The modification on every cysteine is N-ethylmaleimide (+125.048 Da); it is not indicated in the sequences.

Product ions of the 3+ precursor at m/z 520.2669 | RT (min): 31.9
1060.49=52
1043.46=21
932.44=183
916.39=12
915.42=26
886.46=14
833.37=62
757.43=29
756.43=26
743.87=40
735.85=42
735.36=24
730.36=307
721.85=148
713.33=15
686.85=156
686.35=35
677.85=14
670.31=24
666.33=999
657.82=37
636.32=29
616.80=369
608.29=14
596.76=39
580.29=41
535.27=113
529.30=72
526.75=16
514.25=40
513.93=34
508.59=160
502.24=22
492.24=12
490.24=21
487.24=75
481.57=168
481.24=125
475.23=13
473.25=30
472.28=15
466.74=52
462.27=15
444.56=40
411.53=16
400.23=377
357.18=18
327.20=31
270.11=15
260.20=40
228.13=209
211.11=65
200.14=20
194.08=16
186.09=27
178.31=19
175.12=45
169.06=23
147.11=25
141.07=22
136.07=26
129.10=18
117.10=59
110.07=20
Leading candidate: VQVYHFNRDPQR 99%
Monoisotopic mass: 1557.7801 Da
Precursor mass error: -0.8 ppm
Matched intensity: 62%
Order not shown by the fragments: F6-D9, P10-Q11
Ion assignments: 110.07 H immonium, 136.07 Y immonium, 175.12 y1, 200.14 a2, 211.11 b2-NH3, 228.13 b2, 327.20 b3, 400.23 y3, 411.53 y9(3+), 444.56 y10(3+), 466.74 y7(2+), 487.24 y11(3+), 526.75 y8-NH3(2+), 535.27 y8(2+), 580.29 b9(2+), 608.29 y9-NH3(2+), 616.80 y9(2+), 657.82 y10-NH3(2+), 666.33 y10(2+), 721.85 y11-NH3(2+), 730.36 y11(2+)

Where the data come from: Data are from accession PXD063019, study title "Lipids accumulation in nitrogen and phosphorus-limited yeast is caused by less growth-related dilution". Species listed for the study: Yarrowia lipolytica and Rhodotorula toruloides. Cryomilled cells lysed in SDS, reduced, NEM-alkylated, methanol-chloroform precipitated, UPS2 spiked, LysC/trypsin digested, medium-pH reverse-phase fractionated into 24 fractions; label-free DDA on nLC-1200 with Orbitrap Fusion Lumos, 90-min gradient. Protease for the digest: trypsin. Frag. method: HCD.